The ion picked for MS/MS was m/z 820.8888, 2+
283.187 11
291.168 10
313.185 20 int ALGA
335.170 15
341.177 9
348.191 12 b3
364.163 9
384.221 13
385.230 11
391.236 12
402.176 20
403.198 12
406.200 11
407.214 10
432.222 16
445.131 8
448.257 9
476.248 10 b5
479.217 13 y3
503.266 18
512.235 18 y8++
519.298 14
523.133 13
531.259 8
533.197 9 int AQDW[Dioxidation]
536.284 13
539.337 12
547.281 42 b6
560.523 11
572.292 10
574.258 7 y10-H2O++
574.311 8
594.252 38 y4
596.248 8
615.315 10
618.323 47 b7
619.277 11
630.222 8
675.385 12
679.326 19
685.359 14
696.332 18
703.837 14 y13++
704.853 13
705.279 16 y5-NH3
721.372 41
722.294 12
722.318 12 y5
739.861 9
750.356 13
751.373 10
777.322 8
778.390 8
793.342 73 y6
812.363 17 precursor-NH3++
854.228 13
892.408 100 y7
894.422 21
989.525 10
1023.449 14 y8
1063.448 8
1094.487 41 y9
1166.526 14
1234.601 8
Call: YALGAAAMVAQDW[Dioxidation]NK
Certainty: moderate, 70%
Also possible: another sequence or form (very low, 30%)
Precursor neutral mass: 1639.763 Da

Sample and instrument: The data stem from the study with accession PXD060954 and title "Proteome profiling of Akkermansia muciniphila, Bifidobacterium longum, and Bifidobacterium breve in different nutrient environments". Origin (species): Akkermansia muciniphila ATCC BAA-835. Conditions of this sample: strain: ATCC BAA-835; treatment: monoculture; medium: BHI base medium; material: cell pellet; time: 24 h. Digestion protease: trypsin. Analysis was carried out on timsTOF Pro.